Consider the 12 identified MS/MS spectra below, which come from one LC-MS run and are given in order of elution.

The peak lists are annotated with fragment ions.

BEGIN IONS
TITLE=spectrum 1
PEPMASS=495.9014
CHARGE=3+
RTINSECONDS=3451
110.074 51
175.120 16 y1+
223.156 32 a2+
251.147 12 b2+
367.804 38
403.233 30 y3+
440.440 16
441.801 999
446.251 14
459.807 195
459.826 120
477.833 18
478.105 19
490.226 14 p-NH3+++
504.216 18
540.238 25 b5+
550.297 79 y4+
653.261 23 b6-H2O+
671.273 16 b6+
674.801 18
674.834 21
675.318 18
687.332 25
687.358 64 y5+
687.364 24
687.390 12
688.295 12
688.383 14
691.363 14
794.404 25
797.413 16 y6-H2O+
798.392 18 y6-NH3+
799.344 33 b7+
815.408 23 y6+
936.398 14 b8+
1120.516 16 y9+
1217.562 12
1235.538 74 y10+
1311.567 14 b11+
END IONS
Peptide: HIDSSMQHFLDR, very strong, 99%

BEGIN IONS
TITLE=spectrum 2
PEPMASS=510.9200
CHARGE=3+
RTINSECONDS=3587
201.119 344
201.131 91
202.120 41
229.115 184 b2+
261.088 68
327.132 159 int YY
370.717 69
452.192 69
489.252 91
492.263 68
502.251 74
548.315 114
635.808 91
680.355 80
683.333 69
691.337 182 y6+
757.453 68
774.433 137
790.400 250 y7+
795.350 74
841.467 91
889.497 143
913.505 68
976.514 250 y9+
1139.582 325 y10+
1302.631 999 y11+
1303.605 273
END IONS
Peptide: DIYYSVVDSERGK, strong, 90%

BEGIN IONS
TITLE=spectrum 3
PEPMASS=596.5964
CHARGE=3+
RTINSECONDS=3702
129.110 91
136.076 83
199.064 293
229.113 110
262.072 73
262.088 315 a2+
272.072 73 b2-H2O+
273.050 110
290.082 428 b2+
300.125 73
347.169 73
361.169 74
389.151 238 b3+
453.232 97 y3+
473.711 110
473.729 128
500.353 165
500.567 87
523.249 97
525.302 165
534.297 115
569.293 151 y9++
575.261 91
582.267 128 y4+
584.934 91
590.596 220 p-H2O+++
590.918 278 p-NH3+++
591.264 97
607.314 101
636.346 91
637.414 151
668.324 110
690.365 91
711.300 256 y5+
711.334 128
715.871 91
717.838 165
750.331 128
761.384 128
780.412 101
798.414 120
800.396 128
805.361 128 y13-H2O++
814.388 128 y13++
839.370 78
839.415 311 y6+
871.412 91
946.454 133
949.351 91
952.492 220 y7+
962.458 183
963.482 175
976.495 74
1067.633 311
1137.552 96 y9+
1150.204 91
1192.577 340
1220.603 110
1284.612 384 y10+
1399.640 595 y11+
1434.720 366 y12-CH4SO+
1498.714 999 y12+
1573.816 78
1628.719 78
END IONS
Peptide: C[Carbamidomethyl]EVDM[Oxidation]GQIKEEFMR, very strong, 99%

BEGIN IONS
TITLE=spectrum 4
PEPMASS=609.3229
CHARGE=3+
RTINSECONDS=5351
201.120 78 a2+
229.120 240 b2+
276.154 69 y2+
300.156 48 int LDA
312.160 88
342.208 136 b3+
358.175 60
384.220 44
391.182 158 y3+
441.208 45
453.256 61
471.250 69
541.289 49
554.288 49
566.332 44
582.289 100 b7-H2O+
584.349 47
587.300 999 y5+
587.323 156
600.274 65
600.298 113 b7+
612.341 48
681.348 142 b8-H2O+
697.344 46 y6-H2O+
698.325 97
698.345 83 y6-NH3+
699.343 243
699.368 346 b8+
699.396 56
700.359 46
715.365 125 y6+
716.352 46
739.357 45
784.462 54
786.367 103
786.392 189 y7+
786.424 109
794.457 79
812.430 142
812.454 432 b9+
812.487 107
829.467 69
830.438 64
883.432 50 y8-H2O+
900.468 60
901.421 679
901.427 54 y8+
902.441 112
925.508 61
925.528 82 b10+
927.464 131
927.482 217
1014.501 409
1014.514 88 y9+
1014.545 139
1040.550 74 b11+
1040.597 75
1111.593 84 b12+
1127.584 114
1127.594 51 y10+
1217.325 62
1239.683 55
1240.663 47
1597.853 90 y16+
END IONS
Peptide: VELSGGGVLLDAQPVDEK, very strong, 99%

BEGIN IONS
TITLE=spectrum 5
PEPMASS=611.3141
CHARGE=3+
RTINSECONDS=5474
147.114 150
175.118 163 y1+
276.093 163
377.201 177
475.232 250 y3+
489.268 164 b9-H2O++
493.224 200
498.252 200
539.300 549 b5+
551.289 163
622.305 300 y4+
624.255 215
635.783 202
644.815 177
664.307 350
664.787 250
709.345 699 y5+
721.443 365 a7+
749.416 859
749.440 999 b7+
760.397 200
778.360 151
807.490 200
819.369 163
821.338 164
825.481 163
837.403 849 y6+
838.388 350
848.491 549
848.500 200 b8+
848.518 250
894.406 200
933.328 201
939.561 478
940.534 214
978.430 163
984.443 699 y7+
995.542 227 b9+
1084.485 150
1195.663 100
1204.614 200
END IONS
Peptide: RPEGVPLVM[Oxidation]QSFNWR, very strong, 99%

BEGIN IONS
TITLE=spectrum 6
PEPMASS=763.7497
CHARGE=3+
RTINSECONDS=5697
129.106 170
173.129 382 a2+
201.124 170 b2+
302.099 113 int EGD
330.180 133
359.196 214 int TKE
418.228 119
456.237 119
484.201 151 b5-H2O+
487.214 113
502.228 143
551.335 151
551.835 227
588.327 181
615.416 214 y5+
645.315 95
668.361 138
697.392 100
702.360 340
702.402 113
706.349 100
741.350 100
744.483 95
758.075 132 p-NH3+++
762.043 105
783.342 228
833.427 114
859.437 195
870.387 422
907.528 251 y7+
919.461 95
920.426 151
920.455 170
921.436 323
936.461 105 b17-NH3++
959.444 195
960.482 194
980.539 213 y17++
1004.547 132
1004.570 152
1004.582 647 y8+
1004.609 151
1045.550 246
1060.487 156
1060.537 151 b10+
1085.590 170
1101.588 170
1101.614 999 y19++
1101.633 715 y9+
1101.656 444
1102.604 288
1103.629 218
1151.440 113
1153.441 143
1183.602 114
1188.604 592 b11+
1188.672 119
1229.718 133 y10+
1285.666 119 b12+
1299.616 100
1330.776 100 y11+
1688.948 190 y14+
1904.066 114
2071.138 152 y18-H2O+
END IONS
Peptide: SLEGDVTKETKPPYETLLLR, very strong, 99%

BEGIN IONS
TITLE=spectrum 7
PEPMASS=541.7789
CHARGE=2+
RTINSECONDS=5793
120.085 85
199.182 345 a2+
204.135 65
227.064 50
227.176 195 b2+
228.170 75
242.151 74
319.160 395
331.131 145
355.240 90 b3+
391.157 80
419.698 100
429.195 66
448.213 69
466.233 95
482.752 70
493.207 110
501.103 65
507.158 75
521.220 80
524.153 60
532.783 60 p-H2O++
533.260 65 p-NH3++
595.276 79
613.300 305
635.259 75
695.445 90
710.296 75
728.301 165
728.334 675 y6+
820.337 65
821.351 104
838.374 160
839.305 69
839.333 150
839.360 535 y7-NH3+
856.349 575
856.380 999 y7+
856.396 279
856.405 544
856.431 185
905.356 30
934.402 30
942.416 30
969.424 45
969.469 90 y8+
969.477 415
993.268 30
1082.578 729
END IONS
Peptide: LIQAC[Carbamidomethyl]HGQR, strong, 90%

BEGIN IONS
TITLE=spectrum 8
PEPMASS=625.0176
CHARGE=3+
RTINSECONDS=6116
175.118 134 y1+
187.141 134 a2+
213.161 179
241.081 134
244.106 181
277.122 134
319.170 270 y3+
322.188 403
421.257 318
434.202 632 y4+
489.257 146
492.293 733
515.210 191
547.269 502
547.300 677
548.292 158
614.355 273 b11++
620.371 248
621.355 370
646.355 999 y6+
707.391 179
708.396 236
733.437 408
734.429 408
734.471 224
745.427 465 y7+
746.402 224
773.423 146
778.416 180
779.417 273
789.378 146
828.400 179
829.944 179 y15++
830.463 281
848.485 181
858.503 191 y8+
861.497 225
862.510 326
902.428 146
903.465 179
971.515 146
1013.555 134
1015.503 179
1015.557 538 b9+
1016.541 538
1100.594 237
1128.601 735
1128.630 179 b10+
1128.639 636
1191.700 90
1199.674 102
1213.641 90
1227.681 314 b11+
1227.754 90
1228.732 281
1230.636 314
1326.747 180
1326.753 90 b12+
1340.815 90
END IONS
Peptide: LTTVERSDLIVVLDSGR, very strong, 99%

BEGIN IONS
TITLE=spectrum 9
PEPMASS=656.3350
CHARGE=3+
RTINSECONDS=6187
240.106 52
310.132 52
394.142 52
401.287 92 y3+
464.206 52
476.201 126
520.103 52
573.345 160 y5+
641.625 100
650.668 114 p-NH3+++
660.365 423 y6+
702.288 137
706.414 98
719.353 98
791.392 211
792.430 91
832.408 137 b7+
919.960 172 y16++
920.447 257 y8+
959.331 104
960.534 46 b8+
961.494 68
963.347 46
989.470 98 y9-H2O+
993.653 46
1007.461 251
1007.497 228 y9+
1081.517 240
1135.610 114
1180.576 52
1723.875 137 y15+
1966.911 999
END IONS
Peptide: KDFEQALKSEMSGDLLR, very strong, 99%

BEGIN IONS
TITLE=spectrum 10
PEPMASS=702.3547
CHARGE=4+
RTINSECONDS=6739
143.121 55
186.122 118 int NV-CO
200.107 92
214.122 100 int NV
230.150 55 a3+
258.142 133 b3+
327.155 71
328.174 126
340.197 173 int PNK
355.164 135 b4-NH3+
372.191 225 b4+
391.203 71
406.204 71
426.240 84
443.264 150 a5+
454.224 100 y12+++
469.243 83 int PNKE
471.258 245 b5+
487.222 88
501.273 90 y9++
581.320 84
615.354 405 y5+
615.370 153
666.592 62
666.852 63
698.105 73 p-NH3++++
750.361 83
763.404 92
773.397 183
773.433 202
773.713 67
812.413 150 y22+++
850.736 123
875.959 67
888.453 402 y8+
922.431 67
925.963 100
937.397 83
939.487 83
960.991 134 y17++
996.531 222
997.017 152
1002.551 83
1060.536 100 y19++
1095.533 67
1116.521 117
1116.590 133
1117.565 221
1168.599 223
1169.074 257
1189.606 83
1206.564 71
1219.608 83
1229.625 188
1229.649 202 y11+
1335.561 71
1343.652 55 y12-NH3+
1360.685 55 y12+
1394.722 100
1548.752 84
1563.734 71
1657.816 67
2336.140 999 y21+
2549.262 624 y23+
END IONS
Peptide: SGINVTDQAAVDKFMLDLDGTPNKEK, strong, 90%

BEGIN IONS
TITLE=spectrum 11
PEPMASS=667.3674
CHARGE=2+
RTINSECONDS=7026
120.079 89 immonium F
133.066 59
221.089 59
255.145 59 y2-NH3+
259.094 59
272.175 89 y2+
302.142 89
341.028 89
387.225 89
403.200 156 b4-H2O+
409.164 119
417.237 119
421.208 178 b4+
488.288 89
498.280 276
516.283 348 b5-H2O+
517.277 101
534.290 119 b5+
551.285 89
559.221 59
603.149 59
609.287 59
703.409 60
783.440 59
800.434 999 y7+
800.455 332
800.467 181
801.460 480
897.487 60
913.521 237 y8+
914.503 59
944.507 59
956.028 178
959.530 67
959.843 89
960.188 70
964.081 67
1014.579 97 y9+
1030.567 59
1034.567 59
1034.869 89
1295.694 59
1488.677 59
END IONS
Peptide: ATFTLPGFLNPR, strong, 90%

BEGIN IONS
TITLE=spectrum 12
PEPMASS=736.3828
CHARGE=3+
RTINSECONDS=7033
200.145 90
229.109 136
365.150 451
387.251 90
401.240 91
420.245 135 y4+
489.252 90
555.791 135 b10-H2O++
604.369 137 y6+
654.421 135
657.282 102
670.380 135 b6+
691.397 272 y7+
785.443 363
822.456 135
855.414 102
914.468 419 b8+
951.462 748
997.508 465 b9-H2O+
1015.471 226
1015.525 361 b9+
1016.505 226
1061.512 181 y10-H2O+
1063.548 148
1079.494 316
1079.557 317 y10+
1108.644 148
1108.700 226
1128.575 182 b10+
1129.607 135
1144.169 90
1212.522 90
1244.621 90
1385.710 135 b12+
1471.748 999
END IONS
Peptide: ALRSELDETLQEMSALTTAK, strong, 90%

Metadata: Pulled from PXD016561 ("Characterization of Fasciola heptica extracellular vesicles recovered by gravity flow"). The sample comes from Fasciola hepatica. The study characterises the protein cargo of extracellular vesicles released in vitro by adult Fasciola hepatica and isolated by a gravity flow dialysis method, comparing it with vesicles from differential centrifugation, and tests their immunomodulatory effects on murine dendritic cells. The deposited data are a shotgun proteomics identification of the gravity-flow vesicles. The sample: material: extracellular vesicles from excretory-secretory products; time: adult stage, 5 h culture; extract: gravity flow dialysis isolation. Enzyme: trypsin.